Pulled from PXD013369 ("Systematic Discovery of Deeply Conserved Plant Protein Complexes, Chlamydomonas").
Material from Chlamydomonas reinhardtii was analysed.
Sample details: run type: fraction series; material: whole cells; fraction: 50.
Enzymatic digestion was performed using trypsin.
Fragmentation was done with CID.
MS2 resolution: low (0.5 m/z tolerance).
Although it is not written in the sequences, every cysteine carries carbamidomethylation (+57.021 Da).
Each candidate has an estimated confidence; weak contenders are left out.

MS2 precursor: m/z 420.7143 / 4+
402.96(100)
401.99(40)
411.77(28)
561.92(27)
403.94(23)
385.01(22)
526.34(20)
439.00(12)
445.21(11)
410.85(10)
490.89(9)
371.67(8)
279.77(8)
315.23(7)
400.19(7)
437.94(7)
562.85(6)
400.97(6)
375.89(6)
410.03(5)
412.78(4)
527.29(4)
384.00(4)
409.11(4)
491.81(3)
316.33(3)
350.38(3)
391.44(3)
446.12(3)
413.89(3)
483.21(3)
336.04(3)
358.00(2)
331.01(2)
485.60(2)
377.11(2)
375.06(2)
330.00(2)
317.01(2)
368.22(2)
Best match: HAVHIAAYGEGNERR
How sure: confident, 99%
Molecular formula: C71H110N26O22
Theoretical neutral mass: 1678.8288 Da
Bonds covered: 4 of 14
Assigned peaks:
490.89 → y_8++
526.34 → y_9++
561.92 → y_10++
445.21 → b_4
446.12 → b_4 isotope